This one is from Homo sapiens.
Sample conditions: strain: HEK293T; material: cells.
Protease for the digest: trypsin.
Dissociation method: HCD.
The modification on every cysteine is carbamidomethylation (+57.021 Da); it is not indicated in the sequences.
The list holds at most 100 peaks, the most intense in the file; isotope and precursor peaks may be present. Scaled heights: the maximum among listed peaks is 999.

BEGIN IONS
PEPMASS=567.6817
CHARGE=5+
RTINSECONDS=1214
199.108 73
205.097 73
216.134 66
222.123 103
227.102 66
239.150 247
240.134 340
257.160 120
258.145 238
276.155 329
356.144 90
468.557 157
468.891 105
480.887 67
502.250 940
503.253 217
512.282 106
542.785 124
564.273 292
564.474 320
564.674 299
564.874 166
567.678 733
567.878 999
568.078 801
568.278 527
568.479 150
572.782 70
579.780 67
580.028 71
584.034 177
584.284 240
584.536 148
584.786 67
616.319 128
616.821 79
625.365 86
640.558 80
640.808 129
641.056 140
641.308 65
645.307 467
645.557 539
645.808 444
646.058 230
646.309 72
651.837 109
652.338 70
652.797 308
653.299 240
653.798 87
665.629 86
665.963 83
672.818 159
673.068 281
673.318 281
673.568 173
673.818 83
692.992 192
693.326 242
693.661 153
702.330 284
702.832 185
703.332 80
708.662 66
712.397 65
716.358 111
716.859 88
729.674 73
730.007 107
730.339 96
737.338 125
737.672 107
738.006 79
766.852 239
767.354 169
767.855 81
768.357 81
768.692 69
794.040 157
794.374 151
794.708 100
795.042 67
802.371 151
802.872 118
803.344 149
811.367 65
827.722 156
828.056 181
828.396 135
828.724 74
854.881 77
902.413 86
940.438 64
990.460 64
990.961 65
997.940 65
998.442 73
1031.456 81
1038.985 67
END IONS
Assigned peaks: y2 +EK 276.155; y4 +PE 502.250; y10^2+ 572.782; y11^2+ +C 652.797; y12^2+ +V 702.330; y12^3+ 468.557; y13^2+ +E 766.852; y14^2+ +A 802.371; y17^2+ +EDF 997.940; y17^3+ 665.629; y19^3+ +SK 737.338; y21^3+ +GL 794.040; y22^3+ +T 827.722; b2 +KQ 257.160; b5 +PTG 512.282; b6 +L 625.365; b7 +S 712.397; b10^2+ +KED 542.785; b11^2+ +F 616.319; b12^2+ +A 651.837; b13^2+ +E 716.358; b15^3+ +VC 564.273; y2-18 258.145; b2-18 239.150; b2-17 240.134; precursor^5+ 567.678; internal-PT 199.108; internal-SK 216.134; internal-PE 227.102; internal-PEE 356.144; y12^3+ M+1 468.891; y4 M+1 503.253; precursor^5+ M+1 567.878; precursor^5+ M+2 568.078; precursor^5+ M+3 568.278; b11^2+ M+1 616.821; b12^2+ M+1 652.338; y11^2+ M+1 653.299; y11^2+ M+2 653.798; y17^3+ M+1 665.963; y12^2+ M+1 702.832; y12^2+ M+2 703.332; b13^2+ M+1 716.859; y19^3+ M+1 737.672; y19^3+ M+2 738.006; y13^2+ M+1 767.354; y13^2+ M+2 767.855; y13^2+ M+3 768.357; y21^3+ M+1 794.374; y21^3+ M+2 794.708; y21^3+ M+3 795.042; y14^2+ M+1 802.872; y22^3+ M+1 828.056; y22^3+ M+2 828.396; y22^3+ M+3 828.724; y17^2+ M+1 998.442
Peptide candidates:
- KQPTGLSKEDFAEVCKREGGDPEEK (confidence 99%)
Chemical formula: C119H192N34O44S | Precursor mass error: +5.9 ppm | Explained intensity: 62% | Species: Homo sapiens | Observed mass: 2833.372 Da | Order not shown by the fragments: K1-Q2, E9-D10, K16-D21, P22-E23, E24-K25